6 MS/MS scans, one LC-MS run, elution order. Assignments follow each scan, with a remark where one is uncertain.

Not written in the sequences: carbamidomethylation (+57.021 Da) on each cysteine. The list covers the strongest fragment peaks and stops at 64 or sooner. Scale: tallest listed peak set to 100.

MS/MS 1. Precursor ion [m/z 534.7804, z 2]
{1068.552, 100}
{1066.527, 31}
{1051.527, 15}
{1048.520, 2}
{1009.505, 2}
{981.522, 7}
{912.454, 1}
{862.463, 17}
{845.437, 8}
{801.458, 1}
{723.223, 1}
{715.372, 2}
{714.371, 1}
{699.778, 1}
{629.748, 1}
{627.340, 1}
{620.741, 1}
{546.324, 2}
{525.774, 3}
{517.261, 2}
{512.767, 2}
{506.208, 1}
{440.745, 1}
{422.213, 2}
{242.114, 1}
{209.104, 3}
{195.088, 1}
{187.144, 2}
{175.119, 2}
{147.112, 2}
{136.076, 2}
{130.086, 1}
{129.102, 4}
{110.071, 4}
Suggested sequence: RIHRPSDTS, 0.80
Ions assigned: y5 at 506.208, y8 at 912.454, b7 at 862.463, b4-NH3 at 546.324, b7-NH3 at 845.437, parent-H2O²⁺ at 525.774, parent at 1068.552, Imm-H at 110.071

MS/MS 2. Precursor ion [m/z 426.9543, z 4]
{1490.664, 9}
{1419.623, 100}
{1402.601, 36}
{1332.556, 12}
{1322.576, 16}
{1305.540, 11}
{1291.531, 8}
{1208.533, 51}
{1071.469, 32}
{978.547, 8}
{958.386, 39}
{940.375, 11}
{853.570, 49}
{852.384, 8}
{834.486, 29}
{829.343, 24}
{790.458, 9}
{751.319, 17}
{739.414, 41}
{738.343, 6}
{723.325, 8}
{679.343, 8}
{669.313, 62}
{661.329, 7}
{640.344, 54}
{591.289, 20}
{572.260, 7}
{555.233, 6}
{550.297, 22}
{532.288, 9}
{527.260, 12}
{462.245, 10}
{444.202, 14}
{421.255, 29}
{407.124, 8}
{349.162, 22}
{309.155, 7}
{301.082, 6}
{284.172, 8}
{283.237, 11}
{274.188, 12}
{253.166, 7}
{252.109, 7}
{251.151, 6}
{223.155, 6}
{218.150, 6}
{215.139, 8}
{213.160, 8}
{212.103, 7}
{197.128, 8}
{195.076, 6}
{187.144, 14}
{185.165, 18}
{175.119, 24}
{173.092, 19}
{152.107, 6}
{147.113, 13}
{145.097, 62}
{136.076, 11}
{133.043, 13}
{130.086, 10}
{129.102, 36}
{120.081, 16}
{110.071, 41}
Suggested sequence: LTAPNHIECPQCHK, 0.99
Error: +0.5 ppm
Share of listed intensity explained: 62%
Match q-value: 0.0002
Order not shown by the fragments: L1-T2
Ions assigned: y1 at 147.113, y2 at 284.172, y3 at 444.202, y4 at 572.260, y5 at 669.313, y6 at 829.343, y7 at 958.386, y8 at 1071.469, y9 at 1208.533, y10 at 1322.576, y11 at 1419.623, y12 at 1490.664, b2 at 215.139, y1-H2O at 129.102, y1-NH3 at 130.086, y4-NH3 at 555.233, y7-H2O at 940.375, y10-NH3 at 1305.540, y11-NH3 at 1402.601, b2-H2O at 197.128, b6-NH3²⁺ at 309.155, a2 at 187.144, TA-CO internal at 145.097, TA internal at 173.092, PN internal at 212.103, HI-CO internal at 223.155, HI internal at 251.151, NH internal at 252.109, PNH internal at 349.162, PNHI internal at 462.245, PNHIE internal at 591.289, PNHIEC internal at 751.319, Imm-H at 110.071, Imm-C(cam) at 133.043

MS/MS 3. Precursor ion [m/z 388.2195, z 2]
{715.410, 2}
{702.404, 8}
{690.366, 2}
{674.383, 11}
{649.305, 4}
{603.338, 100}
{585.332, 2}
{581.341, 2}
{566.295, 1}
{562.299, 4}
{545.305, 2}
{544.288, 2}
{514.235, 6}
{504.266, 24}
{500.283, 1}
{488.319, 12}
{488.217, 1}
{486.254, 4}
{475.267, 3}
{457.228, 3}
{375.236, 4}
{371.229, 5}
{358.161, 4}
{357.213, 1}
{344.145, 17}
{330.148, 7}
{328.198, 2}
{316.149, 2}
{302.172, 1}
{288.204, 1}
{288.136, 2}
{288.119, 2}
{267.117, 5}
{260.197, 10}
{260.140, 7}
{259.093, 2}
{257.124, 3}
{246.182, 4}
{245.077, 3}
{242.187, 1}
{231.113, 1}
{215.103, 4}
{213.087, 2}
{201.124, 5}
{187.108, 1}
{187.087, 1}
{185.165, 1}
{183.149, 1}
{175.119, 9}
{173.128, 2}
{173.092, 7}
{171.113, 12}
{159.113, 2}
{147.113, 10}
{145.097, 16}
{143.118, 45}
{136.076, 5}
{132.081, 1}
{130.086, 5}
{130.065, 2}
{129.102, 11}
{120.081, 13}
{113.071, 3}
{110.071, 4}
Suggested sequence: TADLSLR, 0.90
Error: +1.1 ppm
Share of listed intensity explained: 15%
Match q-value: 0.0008
Order not shown by the fragments: none
Ions assigned: y1 at 175.119, y2 at 288.204, y3 at 375.236, y4 at 488.319, y6 at 674.383, b2 at 173.092, b3 at 288.119, y5-H2O at 585.332, a2 at 145.097, DLS internal at 316.149

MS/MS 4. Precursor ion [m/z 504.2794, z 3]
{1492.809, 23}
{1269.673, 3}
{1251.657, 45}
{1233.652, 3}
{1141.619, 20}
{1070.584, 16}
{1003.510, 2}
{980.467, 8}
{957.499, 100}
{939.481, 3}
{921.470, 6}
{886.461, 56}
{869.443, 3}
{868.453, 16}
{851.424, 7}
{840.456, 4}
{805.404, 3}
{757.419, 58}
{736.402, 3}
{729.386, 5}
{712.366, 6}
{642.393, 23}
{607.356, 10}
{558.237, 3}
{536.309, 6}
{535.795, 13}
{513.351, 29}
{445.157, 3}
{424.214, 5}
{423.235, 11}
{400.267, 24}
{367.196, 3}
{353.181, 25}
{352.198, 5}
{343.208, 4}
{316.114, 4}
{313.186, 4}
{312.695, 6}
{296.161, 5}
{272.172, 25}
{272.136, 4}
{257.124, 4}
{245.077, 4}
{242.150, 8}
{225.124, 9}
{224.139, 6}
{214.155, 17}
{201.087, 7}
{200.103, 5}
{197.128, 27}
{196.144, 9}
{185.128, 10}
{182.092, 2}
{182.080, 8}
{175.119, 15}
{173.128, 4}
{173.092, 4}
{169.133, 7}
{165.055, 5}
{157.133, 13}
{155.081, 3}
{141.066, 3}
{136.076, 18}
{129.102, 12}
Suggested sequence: QLQALAEDEIKPR, 0.99
Error: +0.8 ppm
Share of listed intensity explained: 77%
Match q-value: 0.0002
Order not shown by the fragments: Q1-L2
Ions assigned: y1 at 175.119, y2 at 272.172, y3 at 400.267, y4 at 513.351, y5 at 642.393, y6 at 757.419, y7 at 886.461, y8 at 957.499, y9 at 1070.584, y9²⁺ at 535.795, y10 at 1141.619, y11 at 1269.673, b2 at 242.150, b8 at 869.443, y5-H2O²⁺ at 312.695, y5-NH3²⁺ at 313.186, y7-H2O at 868.453, y8-H2O at 939.481, y11-H2O at 1251.657, b2-H2O at 224.139, b2-NH3 at 225.124, b3-H2O at 352.198, b3-NH3 at 353.181, b4-H2O at 423.235, b4-NH3 at 424.214, b6-H2O at 607.356, b7-H2O at 736.402, b8-H2O at 851.424, b9-H2O at 980.467, a2 at 214.155, AL-CO internal at 157.133, AE-CO internal at 173.092, AL internal at 185.128, QA internal at 200.103, AE internal at 201.087, ED internal at 245.077, AED internal at 316.114, AEDE internal at 445.157

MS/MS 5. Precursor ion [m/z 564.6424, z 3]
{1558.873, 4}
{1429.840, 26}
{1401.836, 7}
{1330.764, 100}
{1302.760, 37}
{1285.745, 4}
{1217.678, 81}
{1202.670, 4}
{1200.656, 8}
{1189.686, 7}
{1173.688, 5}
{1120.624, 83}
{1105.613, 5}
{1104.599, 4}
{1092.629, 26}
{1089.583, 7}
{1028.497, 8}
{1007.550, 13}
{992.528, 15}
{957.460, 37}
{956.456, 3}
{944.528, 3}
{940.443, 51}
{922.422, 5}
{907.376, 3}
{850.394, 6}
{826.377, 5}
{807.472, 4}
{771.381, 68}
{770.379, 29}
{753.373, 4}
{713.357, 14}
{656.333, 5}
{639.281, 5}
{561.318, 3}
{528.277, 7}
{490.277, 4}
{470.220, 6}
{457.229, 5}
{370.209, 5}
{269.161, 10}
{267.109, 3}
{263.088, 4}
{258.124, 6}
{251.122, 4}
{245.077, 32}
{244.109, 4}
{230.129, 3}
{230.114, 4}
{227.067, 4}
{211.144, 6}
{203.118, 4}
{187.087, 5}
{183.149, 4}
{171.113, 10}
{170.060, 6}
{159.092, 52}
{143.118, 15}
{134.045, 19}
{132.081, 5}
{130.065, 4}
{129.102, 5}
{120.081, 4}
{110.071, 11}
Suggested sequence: KPVHERPYIPIVED, 0.80
Ions assigned: y1 at 134.045, y2 at 263.088, b8 at 1007.550, b9 at 1120.624, b10 at 1217.678, b11 at 1330.764, b12 at 1429.840, b13 at 1558.873, y2-H2O at 245.077, y4-H2O at 457.229, b10-NH3 at 1200.656, a9 at 1092.629, a10 at 1189.686, a11 at 1302.760, a12 at 1401.836, IP-CO internal at 183.149, IP internal at 211.144, HE internal at 267.109, Imm-H at 110.071

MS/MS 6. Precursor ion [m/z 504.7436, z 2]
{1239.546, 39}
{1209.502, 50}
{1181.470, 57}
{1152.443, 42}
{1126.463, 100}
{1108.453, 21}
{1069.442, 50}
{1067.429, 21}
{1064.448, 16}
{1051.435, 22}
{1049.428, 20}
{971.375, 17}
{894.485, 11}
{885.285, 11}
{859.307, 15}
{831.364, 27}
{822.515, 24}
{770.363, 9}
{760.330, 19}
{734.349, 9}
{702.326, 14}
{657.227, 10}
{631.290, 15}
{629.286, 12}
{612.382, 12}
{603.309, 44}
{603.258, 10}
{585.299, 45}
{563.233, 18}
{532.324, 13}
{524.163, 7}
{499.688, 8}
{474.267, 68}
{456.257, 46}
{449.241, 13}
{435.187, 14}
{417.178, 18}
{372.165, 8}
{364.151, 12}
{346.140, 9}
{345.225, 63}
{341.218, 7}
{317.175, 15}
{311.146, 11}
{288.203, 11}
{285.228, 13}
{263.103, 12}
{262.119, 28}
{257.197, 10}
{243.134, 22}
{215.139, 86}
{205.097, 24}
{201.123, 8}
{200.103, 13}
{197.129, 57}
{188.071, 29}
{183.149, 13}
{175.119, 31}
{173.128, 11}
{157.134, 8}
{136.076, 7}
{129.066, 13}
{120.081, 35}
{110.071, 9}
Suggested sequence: FDTAIAQGW, 0.85
Error: +1.4 ppm
Share of listed intensity explained: 11%
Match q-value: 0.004
Order not shown by the fragments: F1-D2, I5-Q7
Ions assigned: y1 at 205.097, y2 at 262.119, b2 at 263.103, b3 at 364.151, b4 at 435.187, y3-H2O at 372.165, b3-H2O at 346.140, b4-H2O at 417.178, Imm-F at 120.081

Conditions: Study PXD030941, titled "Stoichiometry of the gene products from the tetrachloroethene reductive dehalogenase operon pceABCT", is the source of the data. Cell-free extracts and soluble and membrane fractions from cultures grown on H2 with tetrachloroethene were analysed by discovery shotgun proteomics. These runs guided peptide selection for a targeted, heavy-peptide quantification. Digestion was done with trypsin. Spectrometer: Orbitrap Exploris 480.